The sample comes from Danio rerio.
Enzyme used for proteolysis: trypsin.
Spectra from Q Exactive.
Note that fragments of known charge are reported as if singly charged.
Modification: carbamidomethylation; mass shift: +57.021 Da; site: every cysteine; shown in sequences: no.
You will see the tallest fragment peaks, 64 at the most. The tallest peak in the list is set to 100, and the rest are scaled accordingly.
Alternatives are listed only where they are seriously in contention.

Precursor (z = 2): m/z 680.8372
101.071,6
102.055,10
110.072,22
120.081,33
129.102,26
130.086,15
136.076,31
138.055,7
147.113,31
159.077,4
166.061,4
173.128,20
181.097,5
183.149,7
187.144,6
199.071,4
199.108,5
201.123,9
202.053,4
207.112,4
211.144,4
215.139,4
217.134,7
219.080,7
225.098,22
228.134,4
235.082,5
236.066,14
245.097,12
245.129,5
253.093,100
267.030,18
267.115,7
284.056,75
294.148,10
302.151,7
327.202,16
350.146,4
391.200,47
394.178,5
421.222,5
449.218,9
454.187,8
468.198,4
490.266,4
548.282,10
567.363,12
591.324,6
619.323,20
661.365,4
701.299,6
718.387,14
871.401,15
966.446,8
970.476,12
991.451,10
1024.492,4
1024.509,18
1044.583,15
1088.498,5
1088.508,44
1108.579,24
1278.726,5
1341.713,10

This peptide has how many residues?
It contains 12 residues.

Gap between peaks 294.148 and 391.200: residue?
The step is 97.052; proline (P) has residue mass 97.053 and matches it.

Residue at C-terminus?
Lysine, i.e. K.

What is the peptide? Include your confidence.
DHPFGFVAVPM[Oxidation]K
Confidence: secure

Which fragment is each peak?
253.093 (b2); 391.200 (y3); 120.081 (Imm-F); 147.113 (y1); 129.102 (y1-H2O); 1108.579 (y10); 110.072 (Imm-H); 225.098 (a2); 619.323 (int. PFGFVA); 327.202 (y3-CH4SO); 130.086 (y1-NH3); 871.401 (b8); 1044.583 (y10-CH4SO); 970.476 (b9); 294.148 (y2); 548.282 (int. PFGFV); 449.218 (int. PFGF); 302.151 (int. PFG); 701.299 (b6); 235.082 (b2-H2O); 350.146 (b3); 490.266 (y4)

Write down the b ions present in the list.
b2, b3, b6, b8 and b9.

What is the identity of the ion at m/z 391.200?
m/z 391.200 is due to y3, that is, the last 3 residues (PMK), charge 1+.